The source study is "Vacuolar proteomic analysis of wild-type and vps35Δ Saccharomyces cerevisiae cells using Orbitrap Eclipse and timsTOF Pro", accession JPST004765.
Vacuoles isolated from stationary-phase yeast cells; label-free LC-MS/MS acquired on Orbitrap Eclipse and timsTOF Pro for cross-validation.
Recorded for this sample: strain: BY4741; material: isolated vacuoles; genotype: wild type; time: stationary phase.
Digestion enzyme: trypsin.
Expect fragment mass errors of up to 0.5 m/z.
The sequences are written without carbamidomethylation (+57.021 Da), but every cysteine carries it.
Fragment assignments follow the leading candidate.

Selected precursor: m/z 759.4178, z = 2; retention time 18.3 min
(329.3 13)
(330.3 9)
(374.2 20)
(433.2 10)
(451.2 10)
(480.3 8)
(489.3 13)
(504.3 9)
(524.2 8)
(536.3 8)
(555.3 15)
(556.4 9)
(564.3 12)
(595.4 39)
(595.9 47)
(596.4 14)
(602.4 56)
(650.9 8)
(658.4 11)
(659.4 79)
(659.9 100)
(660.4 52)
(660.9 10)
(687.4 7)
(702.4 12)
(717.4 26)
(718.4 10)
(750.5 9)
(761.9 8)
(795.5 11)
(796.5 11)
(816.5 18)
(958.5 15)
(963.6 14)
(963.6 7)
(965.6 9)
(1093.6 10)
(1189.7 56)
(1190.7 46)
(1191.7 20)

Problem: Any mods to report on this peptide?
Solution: No.

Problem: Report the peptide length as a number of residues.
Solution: Length: 13 residues.

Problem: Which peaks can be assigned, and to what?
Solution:
489.3 y4
602.4 y5
717.4 y6
816.5 y7
963.6 y8
1189.7 y10
595.4 y10++
659.4 y11++
329.3 b3
555.3 b5
702.4 b6
750.5 precursor-H2O++
718.4 y6 13C
1190.7 y10 13C

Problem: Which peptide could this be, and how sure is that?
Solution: SLKPEFVDIINSR
How sure: firm

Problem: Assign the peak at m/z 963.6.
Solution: The annotation at m/z 963.6 is y8, which stands for the last 8 residues (FVDIINSR), charge 1+.

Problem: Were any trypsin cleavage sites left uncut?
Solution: There are none.

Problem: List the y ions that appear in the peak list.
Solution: y4, y5, y6, y7, y8, y10 and y11.